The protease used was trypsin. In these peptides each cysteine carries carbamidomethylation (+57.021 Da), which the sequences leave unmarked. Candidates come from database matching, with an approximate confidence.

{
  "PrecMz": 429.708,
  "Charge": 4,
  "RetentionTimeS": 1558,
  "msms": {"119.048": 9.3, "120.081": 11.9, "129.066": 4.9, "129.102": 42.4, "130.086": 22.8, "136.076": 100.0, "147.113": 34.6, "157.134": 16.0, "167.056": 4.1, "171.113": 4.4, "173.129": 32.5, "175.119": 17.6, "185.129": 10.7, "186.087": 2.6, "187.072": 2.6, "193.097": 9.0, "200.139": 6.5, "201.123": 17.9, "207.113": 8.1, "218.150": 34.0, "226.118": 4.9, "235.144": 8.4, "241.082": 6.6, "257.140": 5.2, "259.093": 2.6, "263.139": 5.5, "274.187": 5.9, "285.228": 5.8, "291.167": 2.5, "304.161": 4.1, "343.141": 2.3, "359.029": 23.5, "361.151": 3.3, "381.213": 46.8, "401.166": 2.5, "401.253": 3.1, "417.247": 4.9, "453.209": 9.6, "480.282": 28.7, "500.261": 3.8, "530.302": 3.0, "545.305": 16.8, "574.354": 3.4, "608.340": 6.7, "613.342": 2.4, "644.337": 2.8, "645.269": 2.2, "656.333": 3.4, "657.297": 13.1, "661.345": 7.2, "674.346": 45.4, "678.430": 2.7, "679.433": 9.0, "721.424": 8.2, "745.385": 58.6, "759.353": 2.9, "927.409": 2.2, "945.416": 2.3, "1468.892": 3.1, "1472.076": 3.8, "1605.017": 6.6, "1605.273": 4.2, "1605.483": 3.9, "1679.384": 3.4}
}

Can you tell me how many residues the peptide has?
Number of residues: 15.

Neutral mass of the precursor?
(m/z − 1.00728) × 4 = 1714.803 Da.

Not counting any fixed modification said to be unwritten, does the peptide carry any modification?
No, there is none to report.

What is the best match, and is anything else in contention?
DKKEEEEGYGAVYAK
Match confidence: 99%

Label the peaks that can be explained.
129.102: y1-H2O | 130.086: y1-NH3 | 136.076: imm. Y | 147.113: y1 | 200.139: y2-H2O | 201.123: y2-NH3 | 218.150: y2 | 226.118: b2-H2O | 381.213: y3 | 480.282: y4 | 608.340: y6 | 759.353: b6 | 927.409: b8-H2O | 945.416: b8
Probable second peptide in the scan: LAEQLER/2 at m/z 429.74, with 175.119: y1 | 185.129: b2 | 304.161: y2 | 417.247: y3 | 545.305: y4 | 674.346: y5 | 745.385: y6